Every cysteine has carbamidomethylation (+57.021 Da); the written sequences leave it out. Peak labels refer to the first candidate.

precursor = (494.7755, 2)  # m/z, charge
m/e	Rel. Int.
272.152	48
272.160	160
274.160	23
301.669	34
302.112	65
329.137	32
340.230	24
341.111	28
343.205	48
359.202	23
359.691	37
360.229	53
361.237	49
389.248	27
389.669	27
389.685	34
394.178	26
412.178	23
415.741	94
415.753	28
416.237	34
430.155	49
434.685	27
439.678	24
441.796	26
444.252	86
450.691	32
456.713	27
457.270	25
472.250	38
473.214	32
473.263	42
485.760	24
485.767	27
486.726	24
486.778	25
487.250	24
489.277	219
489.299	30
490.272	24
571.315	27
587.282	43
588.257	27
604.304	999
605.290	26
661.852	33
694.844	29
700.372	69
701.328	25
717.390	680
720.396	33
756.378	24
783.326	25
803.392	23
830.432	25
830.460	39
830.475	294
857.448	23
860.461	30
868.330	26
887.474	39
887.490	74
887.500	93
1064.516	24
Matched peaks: 360.229: y3 | 489.277: y4 | 604.304: y5 | 717.390: y6 | 359.202: y6++ | 830.475: y7 | 415.741: y7++ | 887.490: y8 | 444.252: y8++ | 272.160: b3 | 343.205: y3-NH3 | 472.250: y4-NH3 | 587.282: y5-NH3 | 700.372: y6-NH3 | 485.767: precursor-H2O++
Top candidate: TGLIDEGKR
P(correct): 0.99
Next best: nothing close
Modifications: none | Molecular formula: C41H73N13O15 | Mass error: +1.6 ppm | Bonds covered: 6 of 8 | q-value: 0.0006 | Protein: Dihydromethanophenazine:CoB--CoM heterodisulfide reductase subunit D (NEF87_004857, A0ABY6HYH4) | Protein's organism: Candidatus Lokiarchaeum | Order taken from the database: G7-R9

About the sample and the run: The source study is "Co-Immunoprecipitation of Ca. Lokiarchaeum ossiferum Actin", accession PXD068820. The sample was obtained from Candidatus Lokiarchaeum ossiferum. Sample conditions: material: formaldehyde-crosslinked cell lysate; treatment: anti-Lokiactin antibody pull-down; extract: immunoprecipitation, on-bead digest. The proteins were cleaved with trypsin. Note that the instrument was timsTOF HT.